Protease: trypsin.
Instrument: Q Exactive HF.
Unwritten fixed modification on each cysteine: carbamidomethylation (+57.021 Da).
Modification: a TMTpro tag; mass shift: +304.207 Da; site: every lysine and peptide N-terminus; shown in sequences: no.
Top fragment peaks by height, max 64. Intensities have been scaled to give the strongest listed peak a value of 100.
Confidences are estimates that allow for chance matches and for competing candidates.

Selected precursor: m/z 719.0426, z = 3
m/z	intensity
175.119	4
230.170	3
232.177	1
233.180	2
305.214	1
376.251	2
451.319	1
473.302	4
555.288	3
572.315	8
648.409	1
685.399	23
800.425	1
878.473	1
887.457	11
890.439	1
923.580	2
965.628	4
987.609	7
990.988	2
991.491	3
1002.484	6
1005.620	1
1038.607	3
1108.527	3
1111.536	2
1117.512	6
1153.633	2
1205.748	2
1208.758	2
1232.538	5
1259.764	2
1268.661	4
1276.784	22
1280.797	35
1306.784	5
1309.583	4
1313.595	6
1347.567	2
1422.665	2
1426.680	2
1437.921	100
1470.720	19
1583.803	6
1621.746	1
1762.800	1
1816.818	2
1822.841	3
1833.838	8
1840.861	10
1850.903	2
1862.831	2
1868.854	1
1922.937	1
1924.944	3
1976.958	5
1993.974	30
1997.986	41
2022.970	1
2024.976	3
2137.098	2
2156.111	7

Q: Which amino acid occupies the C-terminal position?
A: That is arginine (R).

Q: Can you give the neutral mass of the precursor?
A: Using (m/z − 1.00728) × 3, the mass is 2154.106 Da.

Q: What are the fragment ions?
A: 175.12 = y1, 572.32 = y5, 685.40 = y6, 800.43 = y7, 887.46 = y8, 1002.48 = y9, 1117.51 = y10, 1232.54 = y11, 1347.57 = y12, 890.44 = y13++, 376.25 = b1, 923.58 = b3, 1038.61 = b4, 1153.63 = b5, 1268.66 = b6, 1470.72 = b8, 1583.80 = b9, 555.29 = y5-NH3, 305.21 = cleaved tag

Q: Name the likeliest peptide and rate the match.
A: AKDDDDSDIPTAQR
Estimated probability: 0.99